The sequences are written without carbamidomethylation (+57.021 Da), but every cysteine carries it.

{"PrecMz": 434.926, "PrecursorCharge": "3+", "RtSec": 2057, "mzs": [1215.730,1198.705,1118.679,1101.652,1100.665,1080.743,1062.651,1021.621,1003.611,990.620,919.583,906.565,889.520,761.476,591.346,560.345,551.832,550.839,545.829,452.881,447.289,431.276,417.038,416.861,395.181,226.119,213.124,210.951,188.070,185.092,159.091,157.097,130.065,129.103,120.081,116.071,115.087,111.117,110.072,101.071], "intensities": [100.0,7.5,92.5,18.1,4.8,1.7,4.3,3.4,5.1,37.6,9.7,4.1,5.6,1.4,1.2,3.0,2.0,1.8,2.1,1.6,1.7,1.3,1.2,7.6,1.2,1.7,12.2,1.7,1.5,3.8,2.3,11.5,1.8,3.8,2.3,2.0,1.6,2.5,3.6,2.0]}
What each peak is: 101.07: Imm-Q; 116.07: y1; 157.10: a2; 185.09: b2; 213.12: y2; 226.12: int PQ; 545.83: b10^2; 919.58: y8; 990.62: y9; 1101.65: y10-NH3; 1118.68: y10; 1198.71: y11-NH3; 1215.73: y11
Putative IDs:
1. SPQAPARRLLPP, firm
Formula: C58H99N19O15 | Calculated mass: 1301.7568 Da | Bond coverage: 6 of 11 | Source protein: ProSAAS (Pcsk1n, Q9QXV0) | Position in protein: 247-258 | Protein's organism: Mus musculus | Precursor neutral mass: 1301.756 Da | Residues the ladder does not order: P5-L10

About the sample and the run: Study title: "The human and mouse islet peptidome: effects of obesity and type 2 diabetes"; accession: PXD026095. Organisms in this study: Homo sapiens and Mus musculus. The study characterises the peptidome of human and mouse pancreatic islets and how obesity and type 2 diabetes affect it, including how much GLP-1 islets make. Islets from high fat diet and chow-fed mice and from nondiabetic and type 2 diabetic donors were compared, together with sorted mouse alpha, beta and delta cells, mouse islet incubation supernatants and plasma from diabetic and control subjects. The peptides were measured without protease digestion. Acquired on Q Exactive.